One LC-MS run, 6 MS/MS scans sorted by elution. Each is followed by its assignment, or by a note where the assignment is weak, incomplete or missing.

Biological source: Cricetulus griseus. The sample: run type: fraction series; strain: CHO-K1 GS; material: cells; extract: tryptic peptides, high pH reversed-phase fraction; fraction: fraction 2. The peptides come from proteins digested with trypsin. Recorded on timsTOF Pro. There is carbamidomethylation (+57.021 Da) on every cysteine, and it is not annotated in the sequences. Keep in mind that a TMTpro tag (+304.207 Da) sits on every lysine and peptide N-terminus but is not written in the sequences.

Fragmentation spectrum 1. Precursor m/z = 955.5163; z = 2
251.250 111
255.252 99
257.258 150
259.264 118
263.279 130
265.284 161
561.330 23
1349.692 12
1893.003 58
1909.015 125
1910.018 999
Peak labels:
1910.018: parent
561.330: b2
1349.692: y11
Proposed sequence: QQPGESGGQTGQK (prob. 60%)

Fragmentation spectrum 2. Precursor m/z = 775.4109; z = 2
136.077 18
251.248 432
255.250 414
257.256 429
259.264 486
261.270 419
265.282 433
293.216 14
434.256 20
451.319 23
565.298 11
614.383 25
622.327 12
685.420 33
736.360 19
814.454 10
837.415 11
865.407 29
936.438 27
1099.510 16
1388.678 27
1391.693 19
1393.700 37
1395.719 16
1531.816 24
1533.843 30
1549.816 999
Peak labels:
1549.816: parent
685.420: y3
865.407: b5
936.438: b6
614.383: y2
451.319: y1
434.256: b1
736.360: b4
136.077: imm. Y
1099.510: b7
622.327: b3
565.298: b2
837.415: a5
814.454: y4
Proposed sequence: EMGNEAYK (prob. 90%)
Precursor error: -2.0 ppm; Bonds covered: 7 of 7

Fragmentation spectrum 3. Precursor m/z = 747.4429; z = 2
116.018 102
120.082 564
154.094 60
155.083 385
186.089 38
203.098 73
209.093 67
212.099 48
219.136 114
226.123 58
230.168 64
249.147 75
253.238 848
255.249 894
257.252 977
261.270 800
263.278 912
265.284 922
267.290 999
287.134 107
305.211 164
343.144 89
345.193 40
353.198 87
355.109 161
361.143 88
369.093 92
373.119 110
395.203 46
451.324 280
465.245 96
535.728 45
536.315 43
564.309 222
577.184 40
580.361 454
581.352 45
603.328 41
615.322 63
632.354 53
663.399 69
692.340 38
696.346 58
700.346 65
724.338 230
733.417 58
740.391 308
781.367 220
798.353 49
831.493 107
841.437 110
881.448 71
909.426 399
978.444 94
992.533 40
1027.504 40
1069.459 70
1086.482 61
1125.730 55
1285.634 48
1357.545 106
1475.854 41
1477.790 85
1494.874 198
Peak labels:
451.324: y1
831.493: b5
663.399: y3
Proposed sequence: VAELNPDK (prob. 80%)
Probably co-isolated: CVCGQCQCTEPGAFGETCEK (4+, m/z 747.33): y2 580.361, y3 740.391, b4 781.367, y4 841.437, b5 909.426, y6 1027.504, b6 1069.459, b8 1357.545

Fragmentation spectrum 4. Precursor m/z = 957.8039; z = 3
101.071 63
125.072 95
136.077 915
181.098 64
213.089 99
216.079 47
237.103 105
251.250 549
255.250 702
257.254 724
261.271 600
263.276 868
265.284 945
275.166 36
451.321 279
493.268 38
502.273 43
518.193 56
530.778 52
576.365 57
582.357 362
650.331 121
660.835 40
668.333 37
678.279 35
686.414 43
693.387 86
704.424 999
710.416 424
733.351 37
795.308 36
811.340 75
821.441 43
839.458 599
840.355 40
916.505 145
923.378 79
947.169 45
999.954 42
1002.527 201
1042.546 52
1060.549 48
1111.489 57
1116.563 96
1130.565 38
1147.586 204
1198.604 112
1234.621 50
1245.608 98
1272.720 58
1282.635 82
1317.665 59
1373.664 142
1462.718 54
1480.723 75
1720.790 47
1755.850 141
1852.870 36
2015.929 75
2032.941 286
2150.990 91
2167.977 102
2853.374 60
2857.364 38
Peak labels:
704.424: b4
136.077: imm. Y
839.458: y4
710.416: y3
582.357: y2
2032.941: b16
451.321: y1
1147.586: b9
1002.527: y5
916.505: b6
1373.664: y8
2167.977: y16
1245.608: y7
1116.563: y6
693.387: y3-NH3
2015.929: b16-NH3
1480.723: b12-H2O
101.071: imm. Q
1317.665: b11-H2O
576.365: b3
1042.546: b8-H2O
1234.621: b10
1060.549: b8
821.441: y4-H2O
686.414: b4-H2O
1130.565: b9-NH3
Proposed sequence: LGTQPDSGSSTYQENYEQMK (prob. 99%)
Precursor error: +0.3 ppm; Bonds covered: 14 of 19; Protein match: Methylcrotonoyl-CoA carboxylase beta chain, mitochondrial (Mccc2, G3HIT4); Location: 31-50

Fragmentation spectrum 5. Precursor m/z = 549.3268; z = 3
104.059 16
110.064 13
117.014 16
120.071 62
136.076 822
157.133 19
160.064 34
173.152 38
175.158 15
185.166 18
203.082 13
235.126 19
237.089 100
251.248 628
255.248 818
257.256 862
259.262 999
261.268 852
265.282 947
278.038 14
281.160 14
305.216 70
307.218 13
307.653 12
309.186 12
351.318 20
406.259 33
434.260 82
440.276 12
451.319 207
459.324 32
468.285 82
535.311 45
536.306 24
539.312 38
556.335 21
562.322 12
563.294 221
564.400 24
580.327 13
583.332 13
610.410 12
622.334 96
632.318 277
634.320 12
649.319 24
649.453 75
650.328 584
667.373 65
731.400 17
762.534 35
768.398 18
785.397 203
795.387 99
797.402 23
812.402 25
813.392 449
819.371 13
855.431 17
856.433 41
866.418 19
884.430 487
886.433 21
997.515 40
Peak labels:
136.076: imm. Y
650.328: b3
884.430: b5
813.392: b4
632.318: b3-H2O
563.294: b2
451.319: y1
785.397: a4
795.387: b4-H2O
622.334: a3
434.260: b1
649.453: y3
305.216: intact tag
535.311: a2
856.433: a5
997.515: b6
762.534: y4
406.259: a1
866.418: b5-H2O
Proposed sequence: EESYALVVK (prob. 99%)
Precursor error: +0.1 ppm; Bonds covered: 7 of 8

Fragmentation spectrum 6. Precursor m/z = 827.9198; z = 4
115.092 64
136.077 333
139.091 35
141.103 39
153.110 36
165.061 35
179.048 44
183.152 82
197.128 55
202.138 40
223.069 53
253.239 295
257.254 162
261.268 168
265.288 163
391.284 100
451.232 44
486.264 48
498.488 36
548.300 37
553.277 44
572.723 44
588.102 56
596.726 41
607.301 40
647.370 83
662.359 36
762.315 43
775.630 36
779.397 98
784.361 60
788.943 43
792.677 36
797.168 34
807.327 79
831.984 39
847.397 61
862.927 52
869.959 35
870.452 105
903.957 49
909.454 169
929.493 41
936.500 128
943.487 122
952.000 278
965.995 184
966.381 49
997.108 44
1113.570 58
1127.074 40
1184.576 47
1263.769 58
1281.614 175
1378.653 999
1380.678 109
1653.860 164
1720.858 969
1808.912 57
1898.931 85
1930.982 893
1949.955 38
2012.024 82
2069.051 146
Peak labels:
1378.653: y11
1720.858: b13
1930.982: b15
136.077: imm. Y
965.995: b15^2+
1281.614: y10
909.454: b14^2+
779.397: b12^2+
647.370: b3
1808.912: y15
197.128: int(VP)
1184.576: y9
553.277: y4
607.301: b8-H2O^2+
1127.074: b18^2+
548.300: b2
Proposed sequence: ENVPEDSRPATGYPLPPQIFNESQYR (prob. 90%)
Precursor error: +2.0 ppm; Bonds covered: 11 of 25